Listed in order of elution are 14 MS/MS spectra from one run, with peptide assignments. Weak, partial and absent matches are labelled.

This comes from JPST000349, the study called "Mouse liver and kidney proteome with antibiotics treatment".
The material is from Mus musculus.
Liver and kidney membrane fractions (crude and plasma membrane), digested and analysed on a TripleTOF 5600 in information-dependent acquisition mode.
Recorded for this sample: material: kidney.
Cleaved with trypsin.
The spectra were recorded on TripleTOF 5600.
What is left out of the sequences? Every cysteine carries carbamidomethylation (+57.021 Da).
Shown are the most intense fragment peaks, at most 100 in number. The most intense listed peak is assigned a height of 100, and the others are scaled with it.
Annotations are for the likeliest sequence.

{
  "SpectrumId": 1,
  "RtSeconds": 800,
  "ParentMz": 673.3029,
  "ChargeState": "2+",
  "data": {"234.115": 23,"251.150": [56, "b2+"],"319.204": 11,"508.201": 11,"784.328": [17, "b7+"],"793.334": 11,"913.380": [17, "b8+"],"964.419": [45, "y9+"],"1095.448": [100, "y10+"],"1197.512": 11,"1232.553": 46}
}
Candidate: IHMGNCAENTAK
Conf.: good, 90%

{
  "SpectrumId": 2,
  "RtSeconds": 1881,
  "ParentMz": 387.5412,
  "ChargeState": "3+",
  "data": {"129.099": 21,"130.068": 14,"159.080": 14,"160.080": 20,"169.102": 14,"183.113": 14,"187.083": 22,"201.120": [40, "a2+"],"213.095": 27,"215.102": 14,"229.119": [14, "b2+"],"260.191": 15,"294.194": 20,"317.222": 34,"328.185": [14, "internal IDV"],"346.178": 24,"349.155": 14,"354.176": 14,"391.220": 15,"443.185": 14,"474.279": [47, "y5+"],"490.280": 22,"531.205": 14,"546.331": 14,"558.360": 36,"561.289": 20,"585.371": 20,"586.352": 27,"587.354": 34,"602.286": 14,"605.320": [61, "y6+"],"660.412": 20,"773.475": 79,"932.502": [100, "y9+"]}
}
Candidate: DIDVIMGGGRK
Conf.: good, 90%

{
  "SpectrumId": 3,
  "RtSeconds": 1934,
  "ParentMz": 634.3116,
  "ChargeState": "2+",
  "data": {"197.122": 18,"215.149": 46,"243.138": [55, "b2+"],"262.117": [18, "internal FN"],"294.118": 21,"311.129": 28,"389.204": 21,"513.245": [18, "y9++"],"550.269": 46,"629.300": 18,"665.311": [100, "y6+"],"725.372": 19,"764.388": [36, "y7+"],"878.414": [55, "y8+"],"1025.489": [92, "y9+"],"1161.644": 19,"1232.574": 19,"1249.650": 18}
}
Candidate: EIFNVDSSQTK
Conf.: good, 90%

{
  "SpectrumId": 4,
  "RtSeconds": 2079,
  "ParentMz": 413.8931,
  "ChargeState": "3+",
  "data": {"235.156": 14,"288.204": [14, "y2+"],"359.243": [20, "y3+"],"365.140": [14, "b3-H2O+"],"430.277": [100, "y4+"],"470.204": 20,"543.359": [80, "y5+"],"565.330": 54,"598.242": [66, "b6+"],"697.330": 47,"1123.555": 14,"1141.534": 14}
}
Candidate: HMNSAGVLAALR
Conf.: good, 90%

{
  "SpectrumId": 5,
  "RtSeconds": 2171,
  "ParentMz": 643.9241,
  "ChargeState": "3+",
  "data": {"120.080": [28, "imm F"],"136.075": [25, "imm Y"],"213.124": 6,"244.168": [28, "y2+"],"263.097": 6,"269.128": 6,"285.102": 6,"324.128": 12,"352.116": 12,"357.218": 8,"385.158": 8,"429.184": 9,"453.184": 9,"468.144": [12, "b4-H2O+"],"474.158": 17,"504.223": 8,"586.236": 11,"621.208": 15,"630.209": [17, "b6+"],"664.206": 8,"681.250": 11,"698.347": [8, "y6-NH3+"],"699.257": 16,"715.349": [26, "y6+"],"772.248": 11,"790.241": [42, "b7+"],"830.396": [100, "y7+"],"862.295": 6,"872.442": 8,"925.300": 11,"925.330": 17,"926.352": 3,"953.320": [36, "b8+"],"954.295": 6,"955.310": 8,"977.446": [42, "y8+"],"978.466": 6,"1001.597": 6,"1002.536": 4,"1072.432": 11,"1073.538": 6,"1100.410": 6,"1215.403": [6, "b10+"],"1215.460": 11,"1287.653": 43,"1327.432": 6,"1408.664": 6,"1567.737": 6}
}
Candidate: CMHGGSCYFDENDLPK
Conf.: good, 90%

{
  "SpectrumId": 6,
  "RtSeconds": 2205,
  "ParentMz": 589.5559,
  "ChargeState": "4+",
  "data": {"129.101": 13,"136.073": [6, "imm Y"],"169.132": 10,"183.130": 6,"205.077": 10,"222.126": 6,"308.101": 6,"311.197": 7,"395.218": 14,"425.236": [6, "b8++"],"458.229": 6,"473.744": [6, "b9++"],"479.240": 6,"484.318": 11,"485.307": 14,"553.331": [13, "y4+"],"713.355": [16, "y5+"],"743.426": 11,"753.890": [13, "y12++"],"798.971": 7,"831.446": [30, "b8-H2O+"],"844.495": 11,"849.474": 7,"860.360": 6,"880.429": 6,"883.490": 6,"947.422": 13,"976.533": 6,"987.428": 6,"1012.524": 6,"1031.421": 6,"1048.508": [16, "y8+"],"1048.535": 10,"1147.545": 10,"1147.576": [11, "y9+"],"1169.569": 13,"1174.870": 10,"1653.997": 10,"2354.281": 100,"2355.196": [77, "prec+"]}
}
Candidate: KGTSAFKEPVYVTSFCHQLR
Conf.: good, 90%

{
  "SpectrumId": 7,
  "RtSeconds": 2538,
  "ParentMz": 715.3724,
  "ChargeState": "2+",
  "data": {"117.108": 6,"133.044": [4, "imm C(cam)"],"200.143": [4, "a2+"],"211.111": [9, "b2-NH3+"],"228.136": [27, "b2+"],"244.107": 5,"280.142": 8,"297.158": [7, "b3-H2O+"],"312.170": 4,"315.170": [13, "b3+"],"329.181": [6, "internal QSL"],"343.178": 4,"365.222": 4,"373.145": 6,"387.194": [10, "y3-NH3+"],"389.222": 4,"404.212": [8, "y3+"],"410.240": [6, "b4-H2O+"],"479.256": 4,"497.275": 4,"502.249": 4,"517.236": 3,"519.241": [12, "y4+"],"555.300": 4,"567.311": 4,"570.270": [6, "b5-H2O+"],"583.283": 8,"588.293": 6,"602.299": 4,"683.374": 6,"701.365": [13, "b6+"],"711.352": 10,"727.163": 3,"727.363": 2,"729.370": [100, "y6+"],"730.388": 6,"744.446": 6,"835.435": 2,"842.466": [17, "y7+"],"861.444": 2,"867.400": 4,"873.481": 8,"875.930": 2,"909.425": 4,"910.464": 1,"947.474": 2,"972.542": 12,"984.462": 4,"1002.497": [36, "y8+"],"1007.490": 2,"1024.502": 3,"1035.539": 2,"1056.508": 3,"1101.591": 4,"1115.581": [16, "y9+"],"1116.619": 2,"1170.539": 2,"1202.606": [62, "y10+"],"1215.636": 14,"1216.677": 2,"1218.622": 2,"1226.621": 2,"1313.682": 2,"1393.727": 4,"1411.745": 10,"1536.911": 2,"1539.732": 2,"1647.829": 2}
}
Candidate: VQSLCIPLDQEK
Conf.: firm, 99%

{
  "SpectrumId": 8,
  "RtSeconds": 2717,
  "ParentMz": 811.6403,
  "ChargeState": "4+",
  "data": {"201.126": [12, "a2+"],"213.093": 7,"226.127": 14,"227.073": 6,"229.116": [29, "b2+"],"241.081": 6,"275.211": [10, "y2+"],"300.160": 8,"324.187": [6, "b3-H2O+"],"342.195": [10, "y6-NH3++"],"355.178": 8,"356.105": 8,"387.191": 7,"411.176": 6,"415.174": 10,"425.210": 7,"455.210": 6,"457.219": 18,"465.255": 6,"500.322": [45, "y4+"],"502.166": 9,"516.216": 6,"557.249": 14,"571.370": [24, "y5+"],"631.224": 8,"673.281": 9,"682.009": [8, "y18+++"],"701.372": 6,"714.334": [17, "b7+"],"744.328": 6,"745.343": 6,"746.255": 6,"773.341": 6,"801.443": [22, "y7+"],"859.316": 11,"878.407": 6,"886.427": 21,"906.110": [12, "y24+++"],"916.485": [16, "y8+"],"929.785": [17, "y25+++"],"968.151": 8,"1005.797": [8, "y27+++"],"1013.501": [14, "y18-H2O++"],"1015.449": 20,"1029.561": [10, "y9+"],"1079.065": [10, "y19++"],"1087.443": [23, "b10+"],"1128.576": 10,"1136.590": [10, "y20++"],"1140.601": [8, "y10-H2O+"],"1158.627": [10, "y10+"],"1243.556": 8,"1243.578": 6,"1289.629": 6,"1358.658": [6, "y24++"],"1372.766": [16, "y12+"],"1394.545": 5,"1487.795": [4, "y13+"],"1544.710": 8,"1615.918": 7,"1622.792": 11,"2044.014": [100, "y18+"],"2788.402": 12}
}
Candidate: IDLDAGEEEDIPEDSKDTIEIDTEAPQKK
Conf.: good, 90%

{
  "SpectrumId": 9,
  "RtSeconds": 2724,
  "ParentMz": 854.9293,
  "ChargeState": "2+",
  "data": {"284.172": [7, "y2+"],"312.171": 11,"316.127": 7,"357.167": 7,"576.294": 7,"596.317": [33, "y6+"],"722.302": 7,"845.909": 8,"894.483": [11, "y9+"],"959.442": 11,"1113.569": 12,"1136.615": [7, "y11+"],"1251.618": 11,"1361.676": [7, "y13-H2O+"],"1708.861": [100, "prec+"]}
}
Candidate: DTLQDLEQGLPAGSHK
Conf.: good, 90%

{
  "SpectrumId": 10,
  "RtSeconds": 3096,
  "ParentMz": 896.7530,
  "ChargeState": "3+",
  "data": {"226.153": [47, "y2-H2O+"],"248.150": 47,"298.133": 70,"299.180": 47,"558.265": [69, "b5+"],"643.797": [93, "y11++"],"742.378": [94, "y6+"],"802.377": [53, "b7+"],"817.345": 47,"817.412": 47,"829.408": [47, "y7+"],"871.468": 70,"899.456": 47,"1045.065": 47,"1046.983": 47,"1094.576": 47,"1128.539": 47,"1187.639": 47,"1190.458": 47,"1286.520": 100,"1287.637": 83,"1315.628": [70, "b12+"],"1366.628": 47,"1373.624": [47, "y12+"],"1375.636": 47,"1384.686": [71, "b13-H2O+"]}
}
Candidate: ATFHTPFSQLGQSPEACSSYTFPK
Conf.: good, 90%

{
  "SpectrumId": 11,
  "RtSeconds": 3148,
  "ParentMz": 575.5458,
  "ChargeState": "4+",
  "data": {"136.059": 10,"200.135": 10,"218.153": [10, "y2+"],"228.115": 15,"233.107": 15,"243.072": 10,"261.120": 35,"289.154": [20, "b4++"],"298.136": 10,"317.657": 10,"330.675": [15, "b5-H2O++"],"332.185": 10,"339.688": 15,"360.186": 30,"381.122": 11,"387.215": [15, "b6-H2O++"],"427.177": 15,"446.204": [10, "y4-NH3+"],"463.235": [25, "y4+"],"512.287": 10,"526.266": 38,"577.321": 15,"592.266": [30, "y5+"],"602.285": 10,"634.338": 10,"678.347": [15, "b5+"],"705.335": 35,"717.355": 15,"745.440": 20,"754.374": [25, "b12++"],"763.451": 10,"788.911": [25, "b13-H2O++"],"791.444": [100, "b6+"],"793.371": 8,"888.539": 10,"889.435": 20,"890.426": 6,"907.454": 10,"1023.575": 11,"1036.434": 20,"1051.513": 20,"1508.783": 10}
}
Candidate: RWPHTIPYVLEDSLEMNAK
Conf.: good, 90%

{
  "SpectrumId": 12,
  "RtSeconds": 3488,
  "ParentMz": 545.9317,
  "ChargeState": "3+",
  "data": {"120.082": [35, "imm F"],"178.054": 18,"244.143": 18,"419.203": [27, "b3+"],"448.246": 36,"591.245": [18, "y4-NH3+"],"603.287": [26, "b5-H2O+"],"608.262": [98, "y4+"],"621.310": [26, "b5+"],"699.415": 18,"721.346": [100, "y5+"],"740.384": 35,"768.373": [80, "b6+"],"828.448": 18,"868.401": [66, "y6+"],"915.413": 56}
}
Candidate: RFDTTFFLCCLR
Conf.: good, 90%

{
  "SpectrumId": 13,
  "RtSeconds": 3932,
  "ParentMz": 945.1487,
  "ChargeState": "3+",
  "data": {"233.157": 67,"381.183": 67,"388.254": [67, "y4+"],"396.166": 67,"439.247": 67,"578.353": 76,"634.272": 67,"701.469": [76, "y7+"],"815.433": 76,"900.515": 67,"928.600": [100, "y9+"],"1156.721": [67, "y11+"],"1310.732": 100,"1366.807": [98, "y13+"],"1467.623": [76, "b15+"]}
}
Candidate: QVSTEPSSTSSSSSDPILDLNISLAVAK
Conf.: tentative, 60%
Other possibilities: none of these (tentative, 40%)

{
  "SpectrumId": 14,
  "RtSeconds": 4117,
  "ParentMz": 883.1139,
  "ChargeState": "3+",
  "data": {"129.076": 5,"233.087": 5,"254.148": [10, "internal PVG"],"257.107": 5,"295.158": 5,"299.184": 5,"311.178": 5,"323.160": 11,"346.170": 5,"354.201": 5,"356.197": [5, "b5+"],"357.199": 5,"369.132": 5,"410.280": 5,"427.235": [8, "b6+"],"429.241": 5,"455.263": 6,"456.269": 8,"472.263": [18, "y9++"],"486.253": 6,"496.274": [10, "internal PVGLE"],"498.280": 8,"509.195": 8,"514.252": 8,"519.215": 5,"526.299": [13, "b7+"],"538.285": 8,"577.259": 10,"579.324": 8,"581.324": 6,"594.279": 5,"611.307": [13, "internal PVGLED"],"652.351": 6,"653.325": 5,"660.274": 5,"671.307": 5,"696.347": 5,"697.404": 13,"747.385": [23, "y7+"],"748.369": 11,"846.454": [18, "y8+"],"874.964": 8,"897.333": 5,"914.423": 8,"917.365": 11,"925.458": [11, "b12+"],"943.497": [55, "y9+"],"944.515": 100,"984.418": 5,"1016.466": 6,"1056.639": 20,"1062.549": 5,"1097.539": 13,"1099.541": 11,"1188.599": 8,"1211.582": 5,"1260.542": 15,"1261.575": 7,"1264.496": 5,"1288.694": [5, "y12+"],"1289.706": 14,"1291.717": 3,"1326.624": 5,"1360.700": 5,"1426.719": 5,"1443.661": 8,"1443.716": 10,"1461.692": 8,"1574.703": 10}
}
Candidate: VAGAGAVGLGGDYDGVTMLPVGLEDVSK
Conf.: good, 90%